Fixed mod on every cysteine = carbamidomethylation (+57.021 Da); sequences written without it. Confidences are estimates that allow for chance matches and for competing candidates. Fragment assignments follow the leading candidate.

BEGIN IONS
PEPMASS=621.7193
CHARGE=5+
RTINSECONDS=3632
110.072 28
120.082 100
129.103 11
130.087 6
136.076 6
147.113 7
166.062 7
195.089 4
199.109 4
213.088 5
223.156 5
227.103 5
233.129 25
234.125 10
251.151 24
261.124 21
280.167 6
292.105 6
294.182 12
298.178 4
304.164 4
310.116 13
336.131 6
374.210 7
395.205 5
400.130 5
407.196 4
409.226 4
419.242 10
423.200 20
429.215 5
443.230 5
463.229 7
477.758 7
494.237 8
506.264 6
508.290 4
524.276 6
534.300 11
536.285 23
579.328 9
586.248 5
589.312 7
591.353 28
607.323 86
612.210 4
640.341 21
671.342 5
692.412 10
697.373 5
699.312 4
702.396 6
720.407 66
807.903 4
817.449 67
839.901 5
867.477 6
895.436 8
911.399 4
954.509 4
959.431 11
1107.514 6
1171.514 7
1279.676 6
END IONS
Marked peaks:
ion	m/z
immonium F	120.082
b6	607.323
y7	817.449
b7	720.407
immonium H	110.072
y5	591.353
int. PY-CO	233.129
int. IH	251.151
b5	536.285
int. PY	261.124
y11 2+	640.341
b4	423.200
b3	310.116
y2	294.182
y9 2+	534.300
y1-H2O	129.103
a7	692.412
a6	579.328
int. PDIH	463.229
int. PYL	374.210
y1	147.113
b6-H2O	589.312
y8 2+	477.758
b7-H2O	702.396
y11	1279.676
int. PEPTV	524.276
immonium Y	136.076
y1-NH3	130.087
int. PTV-H2O	280.167
b8	867.477
b3-H2O	292.105
int. HM[Oxidation]D	400.130
int. PE	227.103
a4	395.205
int. DP	213.088
y14 2+	839.901
int. PYLSVH	697.373
int. PEPTVF	671.342
int. IH-CO	223.156
int. PT	199.109
y7 2+	409.226
y8	954.509
y14-CH4SO 2+	807.903
int. PTV	298.178
b6 2+	304.164
a5	508.290
b2	195.089
Rank 1: HGDILALFPYLSVHM[Oxidation]DPDIHPEPTVFK
Probability: 0.98
Modified residues: oxidation on M15; Protein's organism: Homo sapiens; Neutral mass: 3103.560 Da

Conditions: Sample: Homo sapiens. Digestion enzyme: trypsin. Fragmentation mode: HCD.